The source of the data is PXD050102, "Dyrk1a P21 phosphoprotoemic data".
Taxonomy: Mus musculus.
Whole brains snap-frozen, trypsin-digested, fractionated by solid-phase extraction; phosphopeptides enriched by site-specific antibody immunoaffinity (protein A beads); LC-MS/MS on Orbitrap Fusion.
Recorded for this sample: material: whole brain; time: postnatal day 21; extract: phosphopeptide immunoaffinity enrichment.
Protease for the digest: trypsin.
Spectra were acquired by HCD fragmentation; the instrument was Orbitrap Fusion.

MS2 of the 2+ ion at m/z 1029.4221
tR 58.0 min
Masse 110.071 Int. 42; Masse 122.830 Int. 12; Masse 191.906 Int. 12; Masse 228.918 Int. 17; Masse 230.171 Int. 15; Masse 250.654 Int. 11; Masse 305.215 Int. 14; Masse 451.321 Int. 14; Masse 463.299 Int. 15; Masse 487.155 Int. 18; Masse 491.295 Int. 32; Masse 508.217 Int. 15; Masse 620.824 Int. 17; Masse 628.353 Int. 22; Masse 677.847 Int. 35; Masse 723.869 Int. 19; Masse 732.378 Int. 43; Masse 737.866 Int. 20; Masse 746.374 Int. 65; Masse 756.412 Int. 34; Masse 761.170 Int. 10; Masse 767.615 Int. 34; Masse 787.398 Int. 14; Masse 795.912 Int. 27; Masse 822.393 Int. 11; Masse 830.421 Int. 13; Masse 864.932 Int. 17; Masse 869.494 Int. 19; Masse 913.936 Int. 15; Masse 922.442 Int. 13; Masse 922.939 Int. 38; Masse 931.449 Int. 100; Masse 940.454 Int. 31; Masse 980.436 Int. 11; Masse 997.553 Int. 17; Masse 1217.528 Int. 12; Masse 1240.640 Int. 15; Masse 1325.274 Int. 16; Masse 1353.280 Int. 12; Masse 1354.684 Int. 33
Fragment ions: 491.295: b1 | 628.353: b2 | 756.412: b3 | 869.494: b4 | 997.553: b5 | 1240.640: b7 | 620.824: b7 2+ | 1354.684: b8 | 677.847: b8 2+ | 746.374: b9 2+ | 795.912: b10 2+ | 737.866: b9-NH3 2+ | 787.398: b10-NH3 2+ | 830.421: b11-H3PO4 2+ | 463.299: a1 | 980.436: parent-H3PO4 2+ | 110.071: Imm-H | 305.215: cleaved tag
Best candidate: (tmtpro)-WHQLQNENHVS(ph)S(ph)D
Est. probability: 0.99
Molecular formula: C75[13C]7H123N23[15N]2O33P2
Calculated monoisotopic mass: 2056.8366 Da
Precursor mass error: -3.4 ppm
Explained intensity: 48%
Bond coverage: 9 of 12
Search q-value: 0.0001
Protein's organism: Mus musculus
Residues the ladder does not order: N6-E7, S11-D13